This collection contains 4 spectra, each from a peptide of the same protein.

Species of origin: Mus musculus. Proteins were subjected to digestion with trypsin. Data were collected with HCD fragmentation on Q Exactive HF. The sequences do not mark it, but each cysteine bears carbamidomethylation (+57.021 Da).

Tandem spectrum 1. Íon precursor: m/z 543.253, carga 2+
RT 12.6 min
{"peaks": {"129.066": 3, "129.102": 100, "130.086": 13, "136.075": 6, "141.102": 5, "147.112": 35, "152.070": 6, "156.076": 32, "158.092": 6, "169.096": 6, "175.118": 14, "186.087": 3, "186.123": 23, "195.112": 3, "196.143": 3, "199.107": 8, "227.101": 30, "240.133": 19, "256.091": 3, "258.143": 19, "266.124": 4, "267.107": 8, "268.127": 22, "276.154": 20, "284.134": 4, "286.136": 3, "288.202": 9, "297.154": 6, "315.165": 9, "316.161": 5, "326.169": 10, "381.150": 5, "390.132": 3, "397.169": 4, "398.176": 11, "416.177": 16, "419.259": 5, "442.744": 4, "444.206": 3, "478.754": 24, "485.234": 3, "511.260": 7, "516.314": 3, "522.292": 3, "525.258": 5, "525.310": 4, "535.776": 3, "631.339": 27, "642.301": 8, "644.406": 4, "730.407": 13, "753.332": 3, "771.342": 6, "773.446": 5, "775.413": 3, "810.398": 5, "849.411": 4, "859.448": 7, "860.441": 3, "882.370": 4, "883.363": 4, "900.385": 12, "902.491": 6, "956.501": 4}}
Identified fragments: 156.076 y1 +H; 284.134 y2 +Q; 398.176 y3 +N; 511.260 y4 +L; 642.301 y5 +M; 771.342 y6 +E; 900.385 y7 +E; 186.123 b2 +GK; 315.165 b3 +E; 444.206 b4 +E; 266.124 y2-H2O; 267.107 y2-NH3; 381.150 y3-NH3; 753.332 y6-H2O; 882.370 y7-H2O; 883.363 y7-NH3; 169.096 b2-NH3; 297.154 b3-H2O; 390.132 int(EEM)
Potential peptides:
* GKEEMLNQH, 0.99

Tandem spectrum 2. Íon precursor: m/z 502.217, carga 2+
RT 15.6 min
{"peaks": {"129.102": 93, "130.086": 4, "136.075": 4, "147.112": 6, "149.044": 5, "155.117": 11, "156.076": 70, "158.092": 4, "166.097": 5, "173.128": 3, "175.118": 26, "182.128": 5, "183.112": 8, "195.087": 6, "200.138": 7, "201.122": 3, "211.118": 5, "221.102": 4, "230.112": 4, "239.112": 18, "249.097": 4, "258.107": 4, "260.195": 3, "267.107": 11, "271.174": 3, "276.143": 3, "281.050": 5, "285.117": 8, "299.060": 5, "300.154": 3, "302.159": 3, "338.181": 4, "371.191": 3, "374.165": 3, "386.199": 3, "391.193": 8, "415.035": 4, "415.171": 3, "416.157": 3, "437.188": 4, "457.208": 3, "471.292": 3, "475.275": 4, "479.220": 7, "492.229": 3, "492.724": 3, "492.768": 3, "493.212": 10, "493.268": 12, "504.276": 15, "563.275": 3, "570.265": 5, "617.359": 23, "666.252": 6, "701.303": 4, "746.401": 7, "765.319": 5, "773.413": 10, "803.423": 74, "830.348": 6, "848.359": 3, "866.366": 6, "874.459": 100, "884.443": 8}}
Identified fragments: 156.076 y1 +H; 285.117 y2 +E; 416.157 y3 +M; 666.252 y5 +YS; 765.319 y6 +V; 866.366 y7 +T; 239.112 b2 +HT; 338.181 b3 +V; 848.359 b7; 267.107 y2-H2O; 221.102 b2-H2O; 570.265 b5-H2O; 701.303 b6-H2O; 830.348 b7-H2O; 211.118 a2; 493.212 precursor-H2O 2+; 136.075 imm. Y
Potential peptides:
* HTVYSMEH, 0.99

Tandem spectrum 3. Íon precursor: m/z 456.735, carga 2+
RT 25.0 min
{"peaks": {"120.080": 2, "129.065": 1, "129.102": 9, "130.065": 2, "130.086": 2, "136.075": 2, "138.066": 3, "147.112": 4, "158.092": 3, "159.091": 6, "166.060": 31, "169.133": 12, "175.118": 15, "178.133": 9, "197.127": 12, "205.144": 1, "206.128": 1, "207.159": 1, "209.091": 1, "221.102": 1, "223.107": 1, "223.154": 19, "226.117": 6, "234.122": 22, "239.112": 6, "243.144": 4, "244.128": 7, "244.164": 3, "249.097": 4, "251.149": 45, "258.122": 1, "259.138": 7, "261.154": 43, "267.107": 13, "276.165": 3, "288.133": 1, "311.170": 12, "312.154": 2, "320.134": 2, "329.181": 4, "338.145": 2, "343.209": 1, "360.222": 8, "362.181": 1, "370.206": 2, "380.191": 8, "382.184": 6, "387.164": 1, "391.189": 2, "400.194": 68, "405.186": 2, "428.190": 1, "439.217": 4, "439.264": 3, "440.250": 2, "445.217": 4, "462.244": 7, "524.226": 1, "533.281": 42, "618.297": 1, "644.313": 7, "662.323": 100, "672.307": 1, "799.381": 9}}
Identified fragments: 175.118 y1 +R; 276.165 y2 +T; 462.244 y3 +W; 533.281 y4 +A; 662.323 y5 +E; 799.381 y6 +H; 400.194 y6 2+; 251.149 b2 +LH; 380.191 b3 +E; 226.117 b4 2+ +A; 158.092 y1-NH3; 259.138 y2-NH3; 445.217 y3-NH3; 644.313 y5-H2O; 391.189 y6-H2O 2+; 362.181 b3-H2O; 223.154 a2; 239.112 int(HE-CO); 249.097 int(HE-H2O); 258.122 int(AW); 267.107 int(HE); 288.133 int(WT); 320.134 int(HEA-H2O); 338.145 int(HEA); 387.164 int(EAW); 524.226 int(HEAW); 159.091 imm. W
Potential peptides:
* LHEAWTR, 0.99

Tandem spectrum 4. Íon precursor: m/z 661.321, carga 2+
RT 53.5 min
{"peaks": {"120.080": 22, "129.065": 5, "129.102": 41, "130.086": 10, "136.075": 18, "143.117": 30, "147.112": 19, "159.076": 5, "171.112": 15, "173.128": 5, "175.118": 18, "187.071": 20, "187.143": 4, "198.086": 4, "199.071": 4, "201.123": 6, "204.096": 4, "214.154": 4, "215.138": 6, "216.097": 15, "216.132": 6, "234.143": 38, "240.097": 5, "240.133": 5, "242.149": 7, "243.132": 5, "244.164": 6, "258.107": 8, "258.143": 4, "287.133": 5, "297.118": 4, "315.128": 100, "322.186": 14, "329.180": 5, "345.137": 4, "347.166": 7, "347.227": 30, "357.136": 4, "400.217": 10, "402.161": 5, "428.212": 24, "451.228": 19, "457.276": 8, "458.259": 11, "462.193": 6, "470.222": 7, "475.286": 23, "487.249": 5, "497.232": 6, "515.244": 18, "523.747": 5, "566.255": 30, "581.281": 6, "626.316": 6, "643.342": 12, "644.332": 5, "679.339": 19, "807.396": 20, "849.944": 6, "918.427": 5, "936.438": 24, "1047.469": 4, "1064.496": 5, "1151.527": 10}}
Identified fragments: 175.118 y1 +R; 322.186 y2 +F; 451.228 y3 +E; 566.255 y4 +N(deam); 679.339 y5 +L; 807.396 y6 +Q; 936.438 y7 +E; 1064.496 y8 +Q; 1151.527 y9 +S; 171.112 b2 +GL; 258.143 b3 +S; 515.244 b5 +QE; 918.427 y7-H2O; 1047.469 y8-NH3; 523.747 y8-H2O 2+; 240.133 b3-H2O; 497.232 b5-H2O; 143.117 a2; 487.249 a5; 329.180 int(LSQ); 345.137 int(SQE); 120.080 imm. F
Potential peptides:
* GLSQEQLN(deam)EFR, 0.99

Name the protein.
Alpha-actinin-3 (Actn3, O88990).

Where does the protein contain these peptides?
LHEAWTR (418-424), GKEEMLNQH (425-433), HTVYSMEH (718-725), GLSQEQLNEFR (755-765).

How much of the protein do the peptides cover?
Of the 900 residues in the protein, the peptides cover 35, or 4%.